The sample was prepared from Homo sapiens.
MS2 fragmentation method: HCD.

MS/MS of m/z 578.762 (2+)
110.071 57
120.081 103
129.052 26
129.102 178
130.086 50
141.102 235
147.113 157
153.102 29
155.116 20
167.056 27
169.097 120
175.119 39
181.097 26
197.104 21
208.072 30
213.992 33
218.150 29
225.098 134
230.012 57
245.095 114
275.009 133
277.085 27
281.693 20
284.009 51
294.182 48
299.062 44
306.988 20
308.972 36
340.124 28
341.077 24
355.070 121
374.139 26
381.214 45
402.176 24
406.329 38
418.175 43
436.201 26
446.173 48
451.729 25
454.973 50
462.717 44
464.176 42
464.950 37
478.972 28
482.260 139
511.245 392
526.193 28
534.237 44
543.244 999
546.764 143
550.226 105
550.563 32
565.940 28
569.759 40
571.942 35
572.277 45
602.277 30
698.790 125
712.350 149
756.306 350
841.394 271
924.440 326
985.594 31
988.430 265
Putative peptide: APM(ox)ETETSFK (99%)
Molecular formula: C49H77N11O19S | Calculated monoisotopic mass: 1155.5118 Da | Bond coverage: 8 of 9 | Protein: Heat shock 70 kDa protein 4L (HSPA4L, O95757) | Position in protein: 510-519 | Order not shown by the fragments: T5-E6
Marked peaks: 120.081 -> Imm-F, 129.102 -> y1-H2O, 130.086 -> y1-NH3, 141.102 -> a2, 147.113 -> y1, 169.097 -> b2, 245.095 -> int. PM(ox), 277.085 -> int. M(ox)E, 294.182 -> y2, 374.139 -> int. PM(ox)E, 381.214 -> y3, 482.260 -> y4, 511.245 -> y9-CH4SO++, 534.237 -> y9-H2O++, 543.244 -> y9++, 546.764 -> precursor-CH4SO++, 569.759 -> precursor-H2O++, 712.350 -> y6, 841.394 -> y7, 988.430 -> y8